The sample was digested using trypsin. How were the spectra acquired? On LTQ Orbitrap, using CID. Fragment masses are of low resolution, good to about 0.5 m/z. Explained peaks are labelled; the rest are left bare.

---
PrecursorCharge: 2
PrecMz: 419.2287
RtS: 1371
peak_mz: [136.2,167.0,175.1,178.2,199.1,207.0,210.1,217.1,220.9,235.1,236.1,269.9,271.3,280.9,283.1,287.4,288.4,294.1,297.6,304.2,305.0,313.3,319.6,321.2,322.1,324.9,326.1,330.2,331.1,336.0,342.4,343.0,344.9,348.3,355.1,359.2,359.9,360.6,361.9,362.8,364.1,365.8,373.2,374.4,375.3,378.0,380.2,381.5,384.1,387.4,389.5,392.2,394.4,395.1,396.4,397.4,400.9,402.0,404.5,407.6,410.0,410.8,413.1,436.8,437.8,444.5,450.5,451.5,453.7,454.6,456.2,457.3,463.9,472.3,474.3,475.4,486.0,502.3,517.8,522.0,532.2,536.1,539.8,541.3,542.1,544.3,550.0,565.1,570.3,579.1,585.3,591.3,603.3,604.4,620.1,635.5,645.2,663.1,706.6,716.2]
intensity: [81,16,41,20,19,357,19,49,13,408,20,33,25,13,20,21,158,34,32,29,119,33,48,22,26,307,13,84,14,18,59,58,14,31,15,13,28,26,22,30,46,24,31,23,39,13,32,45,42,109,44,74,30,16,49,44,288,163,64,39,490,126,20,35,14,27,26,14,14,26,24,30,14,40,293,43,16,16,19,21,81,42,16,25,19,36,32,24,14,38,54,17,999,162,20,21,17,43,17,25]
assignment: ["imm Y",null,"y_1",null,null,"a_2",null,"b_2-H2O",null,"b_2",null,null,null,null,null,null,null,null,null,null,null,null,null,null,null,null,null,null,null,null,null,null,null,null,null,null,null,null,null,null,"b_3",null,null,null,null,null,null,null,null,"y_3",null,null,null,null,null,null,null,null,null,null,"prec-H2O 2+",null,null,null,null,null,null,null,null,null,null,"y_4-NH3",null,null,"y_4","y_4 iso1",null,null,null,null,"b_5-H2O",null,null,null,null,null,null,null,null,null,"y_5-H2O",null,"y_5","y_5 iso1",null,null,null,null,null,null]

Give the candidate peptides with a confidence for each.
AYESVLR - near certain

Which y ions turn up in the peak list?
y1, y3, y4 and y5.